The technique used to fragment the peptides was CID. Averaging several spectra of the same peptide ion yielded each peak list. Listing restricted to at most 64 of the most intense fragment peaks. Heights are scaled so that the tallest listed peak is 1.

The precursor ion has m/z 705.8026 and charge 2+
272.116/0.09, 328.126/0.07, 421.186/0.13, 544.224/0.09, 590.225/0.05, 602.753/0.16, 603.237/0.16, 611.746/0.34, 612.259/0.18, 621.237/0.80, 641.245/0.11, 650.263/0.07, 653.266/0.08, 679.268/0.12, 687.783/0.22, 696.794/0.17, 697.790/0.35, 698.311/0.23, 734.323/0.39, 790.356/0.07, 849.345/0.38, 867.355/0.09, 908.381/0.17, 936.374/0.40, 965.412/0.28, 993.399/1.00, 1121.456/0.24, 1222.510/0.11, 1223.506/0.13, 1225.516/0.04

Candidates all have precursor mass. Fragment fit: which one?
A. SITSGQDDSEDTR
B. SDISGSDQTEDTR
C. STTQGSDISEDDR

Which one? C, STTQGSDISEDDR. b and y ions with a match: 1 for A, 0 for B and 9 for C.

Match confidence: 0.99
Labelled peaks:
mz,ion
993.399,y9
621.237,y5
936.374,y8
734.323,y6
849.345,y7
611.746,y11++
1121.456,b11
612.259,y11++ 13C
696.794,parent-H2O++
603.237,y5-H2O
602.753,y11-H2O++
1223.506,y11 13C
1222.510,y11
544.224,b6-H2O
272.116,b3-H2O
653.266,y12-H2O++
790.356,b8